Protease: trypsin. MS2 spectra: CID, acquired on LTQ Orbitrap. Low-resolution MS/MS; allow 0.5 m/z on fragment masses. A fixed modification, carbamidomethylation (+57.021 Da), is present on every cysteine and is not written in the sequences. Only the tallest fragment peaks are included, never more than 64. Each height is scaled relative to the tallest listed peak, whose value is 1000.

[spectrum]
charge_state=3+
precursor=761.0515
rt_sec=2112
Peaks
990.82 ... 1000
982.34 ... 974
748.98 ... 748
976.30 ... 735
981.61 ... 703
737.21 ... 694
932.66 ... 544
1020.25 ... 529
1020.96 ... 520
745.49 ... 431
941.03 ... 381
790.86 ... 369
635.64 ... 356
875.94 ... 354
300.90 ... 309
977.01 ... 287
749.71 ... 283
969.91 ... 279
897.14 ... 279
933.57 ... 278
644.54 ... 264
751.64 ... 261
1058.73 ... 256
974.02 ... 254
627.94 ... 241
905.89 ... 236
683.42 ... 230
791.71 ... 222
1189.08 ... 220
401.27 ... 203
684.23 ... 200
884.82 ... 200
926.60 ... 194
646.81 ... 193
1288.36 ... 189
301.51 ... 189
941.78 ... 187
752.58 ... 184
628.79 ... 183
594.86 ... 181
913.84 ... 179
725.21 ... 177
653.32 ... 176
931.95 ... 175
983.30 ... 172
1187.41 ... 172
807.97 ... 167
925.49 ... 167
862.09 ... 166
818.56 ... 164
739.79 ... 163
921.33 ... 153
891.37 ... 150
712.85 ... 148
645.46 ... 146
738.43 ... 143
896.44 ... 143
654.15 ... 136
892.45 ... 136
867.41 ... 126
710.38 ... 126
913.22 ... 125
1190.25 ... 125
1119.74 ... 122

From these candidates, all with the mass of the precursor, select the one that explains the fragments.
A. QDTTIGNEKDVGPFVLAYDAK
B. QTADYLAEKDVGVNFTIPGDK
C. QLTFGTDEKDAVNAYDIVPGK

Option C: QLTFGTDEKDAVNAYDIVPGK. Counting the matched b and y ions gives 3 for A, 9 for B and 15 for C.

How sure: confident
Fragment annotation: y3+ at 300.90; b12++ at 653.32; b13++ at 710.38; b14++ at 745.49; y8+ at 862.09; b16-H2O++ at 875.94; b16++ at 884.82; y17++ at 896.44; b17++ at 941.03; y18++ at 969.91; y9+ at 976.30; b18++ at 990.82; y19++ at 1020.96